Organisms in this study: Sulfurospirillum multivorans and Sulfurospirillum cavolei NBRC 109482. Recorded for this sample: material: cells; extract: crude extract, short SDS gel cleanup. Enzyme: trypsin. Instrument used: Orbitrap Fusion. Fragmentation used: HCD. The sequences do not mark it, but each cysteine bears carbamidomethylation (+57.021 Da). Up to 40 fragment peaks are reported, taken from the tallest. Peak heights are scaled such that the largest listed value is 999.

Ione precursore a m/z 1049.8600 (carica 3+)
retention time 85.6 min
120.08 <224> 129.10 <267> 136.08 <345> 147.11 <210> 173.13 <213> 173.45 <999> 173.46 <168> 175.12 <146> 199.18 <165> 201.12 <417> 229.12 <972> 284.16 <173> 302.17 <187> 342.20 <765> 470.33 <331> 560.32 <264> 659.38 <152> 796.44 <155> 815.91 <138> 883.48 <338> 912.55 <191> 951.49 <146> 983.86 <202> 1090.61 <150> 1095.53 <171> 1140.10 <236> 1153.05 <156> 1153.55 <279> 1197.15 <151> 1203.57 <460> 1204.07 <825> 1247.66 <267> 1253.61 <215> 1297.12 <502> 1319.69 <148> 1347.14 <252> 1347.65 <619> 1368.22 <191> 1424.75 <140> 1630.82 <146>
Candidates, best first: {"VEIITSVTDCQSALGDSFDLLSHVANVTR": "90%"}
Chemical formula: C134H219N37O48S
Theoretical neutral mass: 3146.5554 Da
Mass error: +0.9 ppm
Bonds covered: 13 of 28
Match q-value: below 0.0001
From protein: Glutamyl-tRNA reductase (hemA, A0AA86ALY6)
Measured neutral mass: 3146.558 Da
Assigned peaks:
175.12: y_1
560.32: y_5
659.38: y_6
796.44: y_7
883.48: y_8
1630.82: y_15
815.91: y_15^2+
951.49: y_18^2+
1095.53: y_20^2+
1153.05: y_21^2+
1203.57: y_22^2+
1347.14: y_25^2+
229.12: b_2
342.20: b_3
201.12: a_2
284.16: int. ITS-18
302.17: int. ITS
120.08: F immonium
1153.55: y_21^2+ 13C
1204.07: y_22^2+ 13C
1347.65: y_25^2+ 13C